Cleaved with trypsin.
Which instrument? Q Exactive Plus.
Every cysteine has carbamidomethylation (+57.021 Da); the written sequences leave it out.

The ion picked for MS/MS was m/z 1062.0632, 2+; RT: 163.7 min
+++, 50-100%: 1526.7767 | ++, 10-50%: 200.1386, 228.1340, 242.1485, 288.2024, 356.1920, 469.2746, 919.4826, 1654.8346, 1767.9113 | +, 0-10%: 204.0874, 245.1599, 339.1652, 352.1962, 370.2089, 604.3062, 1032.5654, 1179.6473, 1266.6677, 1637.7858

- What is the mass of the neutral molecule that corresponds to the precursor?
  2122.112 Da, obtained as 2 × (m/z − 1.00728).

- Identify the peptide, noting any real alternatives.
  NLQLQPYSFITTLSNDLR
Reliability: 99%

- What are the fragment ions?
  288.2024,y2
604.3062,y5
919.4826,y8
1032.5654,y9
1179.6473,y10
1266.6677,y11
1526.7767,y13
1654.8346,y14
1767.9113,y15
228.1340,b2
356.1920,b3
469.2746,b4
339.1652,b3-NH3
200.1386,a2
242.1485,LQ internal
370.2089,QLQ internal

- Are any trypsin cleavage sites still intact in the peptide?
  None were missed.

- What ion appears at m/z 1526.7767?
  It is y13 at m/z 1526.7767: the last 13 residues (PYSFITTLSNDLR), charge 1+.